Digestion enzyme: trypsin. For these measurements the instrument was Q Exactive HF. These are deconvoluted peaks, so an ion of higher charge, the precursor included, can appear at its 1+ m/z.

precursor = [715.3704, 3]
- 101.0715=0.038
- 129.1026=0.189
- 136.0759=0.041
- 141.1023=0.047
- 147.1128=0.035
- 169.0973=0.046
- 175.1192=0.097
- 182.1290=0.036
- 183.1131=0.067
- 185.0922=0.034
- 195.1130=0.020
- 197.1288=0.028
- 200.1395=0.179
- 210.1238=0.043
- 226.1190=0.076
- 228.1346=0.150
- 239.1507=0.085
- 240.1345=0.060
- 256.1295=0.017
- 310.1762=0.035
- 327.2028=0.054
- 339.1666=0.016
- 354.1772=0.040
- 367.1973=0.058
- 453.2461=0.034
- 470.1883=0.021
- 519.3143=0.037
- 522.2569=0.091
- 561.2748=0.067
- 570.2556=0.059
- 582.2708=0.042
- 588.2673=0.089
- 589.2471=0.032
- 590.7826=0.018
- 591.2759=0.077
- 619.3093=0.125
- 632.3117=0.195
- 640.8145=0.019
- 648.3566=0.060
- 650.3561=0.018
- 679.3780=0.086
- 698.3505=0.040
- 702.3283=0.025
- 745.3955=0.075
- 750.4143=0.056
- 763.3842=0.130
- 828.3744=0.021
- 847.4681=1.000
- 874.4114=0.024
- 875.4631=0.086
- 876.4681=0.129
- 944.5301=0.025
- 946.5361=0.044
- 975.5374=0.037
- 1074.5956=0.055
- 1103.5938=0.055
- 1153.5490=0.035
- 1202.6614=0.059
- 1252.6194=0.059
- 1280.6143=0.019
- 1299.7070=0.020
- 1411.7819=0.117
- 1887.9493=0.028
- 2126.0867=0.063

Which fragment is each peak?
- 175.1192: y1 +R
- 679.3780: y5
- 750.4143: y6 +A
- 847.4681: y7 +P
- 946.5361: y8 +V
- 1074.5956: y10 +GA
- 1202.6614: y11 +Q
- 1299.7070: y12 +P
- 650.3561: y12²⁺
- 1887.9493: y17
- 367.1973: y6-NH3²⁺
- 239.1507: b2-H2O
- 240.1345: b2-NH3
- 354.1772: b3-H2O
- 470.1883: b4-NH3
- 828.3744: b7-NH3
- 590.7826: b11-H2O²⁺
- 591.2759: b11-NH3²⁺
- 1280.6143: b12-NH3
- 640.8145: b12-NH3²⁺
- 101.0715: a1
- 141.1023: PA-CO internal
- 169.0973: PA internal
- 197.1288: VP internal
- 226.1190: PQ internal
- 228.1346: GAV internal
- 327.2028: KTP internal
- 453.2461: PQGAV internal
- 136.0759: imm. Y

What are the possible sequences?
QKDDEKTPQGAVPAYLLDR (secure, 99%)